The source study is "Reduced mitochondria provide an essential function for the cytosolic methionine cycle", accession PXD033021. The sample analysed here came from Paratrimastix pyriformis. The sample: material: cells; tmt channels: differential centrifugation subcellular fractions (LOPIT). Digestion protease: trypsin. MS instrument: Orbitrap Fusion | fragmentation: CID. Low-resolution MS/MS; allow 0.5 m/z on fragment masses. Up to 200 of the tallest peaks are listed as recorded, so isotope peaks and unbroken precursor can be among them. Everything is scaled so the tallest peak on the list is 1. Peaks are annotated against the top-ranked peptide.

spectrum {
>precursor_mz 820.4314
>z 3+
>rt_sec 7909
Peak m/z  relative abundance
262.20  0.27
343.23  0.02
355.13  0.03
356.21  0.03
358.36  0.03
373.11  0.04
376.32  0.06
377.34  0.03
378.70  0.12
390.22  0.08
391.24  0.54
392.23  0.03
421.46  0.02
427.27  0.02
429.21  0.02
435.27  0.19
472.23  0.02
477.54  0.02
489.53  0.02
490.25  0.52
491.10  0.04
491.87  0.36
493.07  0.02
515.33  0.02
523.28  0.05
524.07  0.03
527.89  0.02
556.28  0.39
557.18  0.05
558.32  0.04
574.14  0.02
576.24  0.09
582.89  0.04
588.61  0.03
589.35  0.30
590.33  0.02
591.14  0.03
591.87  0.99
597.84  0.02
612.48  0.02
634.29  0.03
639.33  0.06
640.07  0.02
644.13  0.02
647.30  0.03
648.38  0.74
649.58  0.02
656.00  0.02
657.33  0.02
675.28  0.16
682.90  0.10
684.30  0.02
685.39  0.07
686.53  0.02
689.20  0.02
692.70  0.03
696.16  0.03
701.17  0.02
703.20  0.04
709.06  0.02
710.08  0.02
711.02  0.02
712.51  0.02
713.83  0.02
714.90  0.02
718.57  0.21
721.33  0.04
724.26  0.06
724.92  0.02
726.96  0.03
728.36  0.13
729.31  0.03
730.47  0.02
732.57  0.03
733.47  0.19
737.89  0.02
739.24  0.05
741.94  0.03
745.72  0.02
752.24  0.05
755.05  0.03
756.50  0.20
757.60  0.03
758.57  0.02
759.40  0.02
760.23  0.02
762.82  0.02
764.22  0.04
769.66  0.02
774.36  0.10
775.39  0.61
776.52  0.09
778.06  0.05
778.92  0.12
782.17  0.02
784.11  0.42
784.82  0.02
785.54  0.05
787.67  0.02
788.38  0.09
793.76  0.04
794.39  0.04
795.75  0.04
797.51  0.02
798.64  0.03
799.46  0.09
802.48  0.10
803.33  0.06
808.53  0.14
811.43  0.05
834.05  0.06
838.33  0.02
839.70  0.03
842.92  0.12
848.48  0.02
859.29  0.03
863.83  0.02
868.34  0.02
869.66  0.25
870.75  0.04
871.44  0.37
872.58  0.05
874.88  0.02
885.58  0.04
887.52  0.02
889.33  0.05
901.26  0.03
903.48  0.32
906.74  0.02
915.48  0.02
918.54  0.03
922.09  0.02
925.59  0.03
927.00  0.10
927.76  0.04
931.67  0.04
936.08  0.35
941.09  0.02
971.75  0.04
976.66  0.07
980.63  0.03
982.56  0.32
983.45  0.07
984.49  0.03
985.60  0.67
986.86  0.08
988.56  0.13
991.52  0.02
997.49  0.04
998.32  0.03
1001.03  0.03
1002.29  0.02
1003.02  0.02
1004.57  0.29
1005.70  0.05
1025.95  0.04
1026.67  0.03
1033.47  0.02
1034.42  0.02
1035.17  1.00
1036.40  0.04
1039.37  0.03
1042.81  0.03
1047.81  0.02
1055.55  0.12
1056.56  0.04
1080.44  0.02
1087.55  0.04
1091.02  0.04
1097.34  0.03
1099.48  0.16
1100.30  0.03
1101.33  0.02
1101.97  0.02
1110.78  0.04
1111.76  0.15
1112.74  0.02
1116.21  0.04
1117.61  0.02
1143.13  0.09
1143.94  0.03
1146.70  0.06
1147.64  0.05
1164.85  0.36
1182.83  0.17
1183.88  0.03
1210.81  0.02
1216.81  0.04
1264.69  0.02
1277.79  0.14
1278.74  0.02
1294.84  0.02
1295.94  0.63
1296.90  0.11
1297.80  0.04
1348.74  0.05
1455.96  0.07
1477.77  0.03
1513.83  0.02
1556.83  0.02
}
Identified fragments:
m/z 262.20: y2 +SR
m/z 391.24: y3 +E
m/z 490.25: y4 +V
m/z 589.35: y5 +V
m/z 718.57: y6 +E
m/z 775.39: y7 +G
m/z 903.48: y8 +Q
m/z 1004.57: y9 +T
m/z 1348.74: y12 +AIC[+57.0215]
m/z 675.28: y12 2+
m/z 1477.77: y13 +E
m/z 358.36: b1 +[+229.1629]-Q
m/z 685.39: b5
m/z 756.50: b6 +A
m/z 869.66: b7 +L
m/z 435.27: b7 2+
m/z 982.56: b8 +I
m/z 491.87: b8 2+
m/z 1111.76: b9 +E
m/z 1182.83: b10 +A
m/z 591.87: b10 2+
m/z 1295.94: b11 +I
m/z 648.38: b11 2+
m/z 1455.96: b12 +C[+57.0215]
m/z 1556.83: b13 +T
m/z 778.92: b13 2+
m/z 842.92: b14 2+ +Q
m/z 871.44: b15 2+ +G
m/z 936.08: b16 2+ +E
m/z 985.60: b17 2+ +V
m/z 1035.17: b18 2+ +V
m/z 1099.48: b19 2+ +E
m/z 1143.13: b20 2+ +S
m/z 927.00: b16-H2O 2+
m/z 728.36: b12 2+ or a6
m/z 1277.79: y11 or b11-H2O
m/z 392.23: y3 iso1
m/z 491.10: y4 iso1
m/z 590.33: y5 iso1
m/z 686.53: b5 iso1
m/z 757.60: b6 iso1
m/z 776.52: y7 iso1
m/z 870.75: b7 iso1
m/z 983.45: b8 iso1
m/z 1005.70: y9 iso1
m/z 1112.74: b9 iso1
m/z 1183.88: b10 iso1
m/z 1296.90: b11 iso1
Sequence: [+229.1629]-QAGAQALIEAIC[+57.0215]TQGEVVESR
Assignment confidence: high
Theoretical neutral mass: 2458.2689 Da; Cleavages seen: 17 of 20; Protein: Ubiquitinconjugating enzyme subfamily protein (PAPYR_6789, A0ABQ8UK41); Organism: Paratrimastix pyriformis; Cleavage: one end was not made by the enzyme